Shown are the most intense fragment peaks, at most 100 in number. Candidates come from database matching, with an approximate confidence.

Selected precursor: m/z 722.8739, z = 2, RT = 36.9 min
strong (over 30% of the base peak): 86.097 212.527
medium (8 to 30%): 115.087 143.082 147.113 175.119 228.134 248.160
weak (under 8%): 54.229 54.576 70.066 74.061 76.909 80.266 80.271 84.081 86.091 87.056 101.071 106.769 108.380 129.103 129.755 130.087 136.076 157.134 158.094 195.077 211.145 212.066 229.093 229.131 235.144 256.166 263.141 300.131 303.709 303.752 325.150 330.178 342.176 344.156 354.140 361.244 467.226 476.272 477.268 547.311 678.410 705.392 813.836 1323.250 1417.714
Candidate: AAINNATNQADITK (0.99)
Formula: C59H101N19O23 | Share of listed intensity explained: 60% | Bonds covered: 7 of 13 | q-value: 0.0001 | Protein's organism: Fructobacillus tropaeoli | Precursor neutral mass: 1443.733 Da | Order not shown by the fragments: N4-Q9
Matched peaks:
| m/z | ion |
|---|---|
| 74.06 | imm. T |
| 84.08 | imm. K-NH3 |
| 86.10 | imm. L/I |
| 87.06 | imm. N |
| 101.07 | imm. Q |
| 115.09 | a2 |
| 129.10 | y1-H2O |
| 130.09 | y1-NH3 |
| 143.08 | b2 |
| 147.11 | y1 |
| 228.13 | internal-IN |
| 229.09 | internal-NN |
| 248.16 | y2 |
| 256.17 | b3 |
| 300.13 | internal-NNA |
| 342.18 | internal-INN |
| 344.16 | internal-TNQ |
| 361.24 | y3 |
| 467.23 | b5-NH3 |
| 476.27 | y4 |
| 547.31 | y5 |

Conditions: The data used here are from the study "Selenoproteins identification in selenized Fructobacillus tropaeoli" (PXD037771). Species: Fructobacillus tropaeoli. Sample details: strain: CRL 2034; material: cell-free extract; medium: MRSf; time: 24 h growth; extract: size-exclusion chromatography selenium peak fraction, trypsin digest. For digestion, trypsin was used. MS instrument: Q Exactive HF | fragmentation: HCD.